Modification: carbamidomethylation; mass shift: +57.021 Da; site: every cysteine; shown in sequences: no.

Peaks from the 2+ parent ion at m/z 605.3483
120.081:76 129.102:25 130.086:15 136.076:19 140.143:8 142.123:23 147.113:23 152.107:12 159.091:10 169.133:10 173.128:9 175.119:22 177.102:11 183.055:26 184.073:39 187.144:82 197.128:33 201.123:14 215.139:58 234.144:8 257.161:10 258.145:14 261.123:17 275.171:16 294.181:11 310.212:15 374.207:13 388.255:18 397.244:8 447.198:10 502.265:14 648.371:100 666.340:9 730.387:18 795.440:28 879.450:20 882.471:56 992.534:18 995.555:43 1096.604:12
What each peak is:
120.081	immonium F
129.102	y1-H2O
130.086	y1-NH3
136.076	immonium Y
147.113	y1
173.128	internal LS-CO
187.144	a2
197.128	b2-H2O
201.123	internal LS
215.139	b2
257.161	y2-H2O
258.145	y2-NH3
261.123	internal PY
275.171	y2
310.212	b3-H2O
374.207	internal PYL
388.255	y3
397.244	b4-H2O
502.265	internal PYLQ
648.371	y5
795.440	y6
882.471	y7
995.555	y8
1096.604	y9
Proposed peptides:
- LTLSFPYLQK (confidence 99%)
Molecular formula: C59H92N12O15 | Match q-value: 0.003 | Cleavage: one end was not made by the enzyme | Order not fixed by the main ion series: P6-Y7

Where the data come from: Organism: Phaffia rhodozyma. Sample conditions: strain: CBS 6938; genotype: wild type; material: cells; time: 12 h culture; extract: K-ε-GG ubiquitin remnant peptide enrichment. The protease here was trypsin. Spectra were recorded on Q Exactive HF-X using HCD fragmentation.